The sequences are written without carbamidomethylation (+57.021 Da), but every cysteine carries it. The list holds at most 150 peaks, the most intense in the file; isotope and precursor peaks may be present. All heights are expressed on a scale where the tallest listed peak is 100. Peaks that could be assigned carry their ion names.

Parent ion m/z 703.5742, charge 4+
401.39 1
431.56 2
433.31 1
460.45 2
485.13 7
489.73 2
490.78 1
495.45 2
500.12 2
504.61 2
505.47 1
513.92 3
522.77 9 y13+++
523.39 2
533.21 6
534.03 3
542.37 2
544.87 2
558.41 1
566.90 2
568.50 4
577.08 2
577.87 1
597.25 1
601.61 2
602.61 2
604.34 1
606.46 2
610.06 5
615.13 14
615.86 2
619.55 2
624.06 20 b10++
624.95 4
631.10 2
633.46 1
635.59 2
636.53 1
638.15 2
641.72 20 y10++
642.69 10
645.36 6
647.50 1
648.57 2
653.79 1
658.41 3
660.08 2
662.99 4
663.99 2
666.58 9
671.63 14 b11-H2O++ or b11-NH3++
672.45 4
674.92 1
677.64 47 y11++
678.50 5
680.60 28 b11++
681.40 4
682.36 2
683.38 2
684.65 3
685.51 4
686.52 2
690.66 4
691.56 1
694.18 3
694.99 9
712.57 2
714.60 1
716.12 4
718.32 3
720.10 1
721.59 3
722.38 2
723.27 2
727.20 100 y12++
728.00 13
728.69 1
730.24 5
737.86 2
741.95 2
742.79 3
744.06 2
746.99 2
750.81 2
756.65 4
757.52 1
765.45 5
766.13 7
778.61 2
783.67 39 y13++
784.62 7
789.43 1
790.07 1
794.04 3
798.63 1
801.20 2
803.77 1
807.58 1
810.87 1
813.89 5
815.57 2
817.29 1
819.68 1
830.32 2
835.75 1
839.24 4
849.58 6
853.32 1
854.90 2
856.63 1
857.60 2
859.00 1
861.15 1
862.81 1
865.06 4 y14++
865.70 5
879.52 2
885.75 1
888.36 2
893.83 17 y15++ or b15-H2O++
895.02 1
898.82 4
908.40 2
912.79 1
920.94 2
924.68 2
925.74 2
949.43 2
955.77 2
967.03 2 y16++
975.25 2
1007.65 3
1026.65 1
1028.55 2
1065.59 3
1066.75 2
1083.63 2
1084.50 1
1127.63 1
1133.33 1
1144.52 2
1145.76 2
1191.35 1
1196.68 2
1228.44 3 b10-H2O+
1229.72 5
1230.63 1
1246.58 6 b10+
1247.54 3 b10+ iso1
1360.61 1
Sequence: EYHYGN[+0.9840]NFGYIVAFKPFDGEEWK (prob. 50%); EYHYGNN[+0.9840]FGYIVAFKPFDGEEWK (prob. 45%)
Organism: Mus musculus

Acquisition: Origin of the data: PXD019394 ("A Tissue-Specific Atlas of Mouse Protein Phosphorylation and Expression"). Sample origin: Mus musculus. Sample details: run type: fraction series; material: brain; extract: whole proteome, in-gel tryptic digest; fraction: 4. Digestion enzyme: trypsin. Instrument = LTQ Orbitrap; fragmentation = CID. Fragment masses are of low resolution, good to about 0.5 m/z.